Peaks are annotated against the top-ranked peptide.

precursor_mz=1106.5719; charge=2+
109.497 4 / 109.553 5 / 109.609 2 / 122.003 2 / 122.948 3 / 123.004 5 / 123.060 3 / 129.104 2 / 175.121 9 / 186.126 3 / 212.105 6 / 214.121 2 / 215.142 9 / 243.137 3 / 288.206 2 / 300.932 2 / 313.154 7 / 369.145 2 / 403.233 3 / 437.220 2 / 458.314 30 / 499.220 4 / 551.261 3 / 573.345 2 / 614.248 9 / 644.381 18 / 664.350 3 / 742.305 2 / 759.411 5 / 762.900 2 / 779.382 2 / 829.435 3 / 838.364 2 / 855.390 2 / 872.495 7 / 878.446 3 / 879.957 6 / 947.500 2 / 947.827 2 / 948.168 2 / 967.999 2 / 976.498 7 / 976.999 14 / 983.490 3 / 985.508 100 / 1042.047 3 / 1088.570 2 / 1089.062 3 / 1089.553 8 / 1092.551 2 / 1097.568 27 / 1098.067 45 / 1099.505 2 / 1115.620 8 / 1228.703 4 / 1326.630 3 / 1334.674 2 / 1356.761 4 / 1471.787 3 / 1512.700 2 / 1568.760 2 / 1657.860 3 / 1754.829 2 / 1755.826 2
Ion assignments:
- y1, 175.121
- int. PN, 212.105
- a2, 215.142
- b2, 243.137
- y2, 288.206
- int. PNT, 313.154
- y4, 458.314
- int. PNTGE, 499.220
- y5, 573.345
- int. PNTGED, 614.248
- y6, 644.381
- y7, 759.411
- y15²⁺, 829.435
- b8-H2O, 838.364
- y8, 872.495
- y16²⁺, 879.957
- y18-H2O²⁺, 976.498
- y18-NH3²⁺, 976.999
- y18²⁺, 985.508
- y19²⁺, 1042.047
- prec-H2O²⁺, 1097.568
- prec-NH3²⁺, 1098.067
- y10, 1115.620
- y11, 1228.703
- y12, 1356.761
- y13, 1471.787
- b14, 1568.760
- y15, 1657.860
- b16, 1754.829
- b16 iso1, 1755.826
Call: EIPNTGEDQLKDLDADGIIR 99%
Mods: none
Explained intensity: 79%
Cleavages seen: 15 of 19
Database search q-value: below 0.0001
Measured neutral mass: 2211.129 Da

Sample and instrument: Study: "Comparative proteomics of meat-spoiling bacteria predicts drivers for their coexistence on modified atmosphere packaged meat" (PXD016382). The sample: material: bacterial cells; medium: meat simulation medium; time: exponential growth phase. Cleaved with trypsin. The instrument in this experiment was Q Exactive HF-X; ions were fragmented by HCD.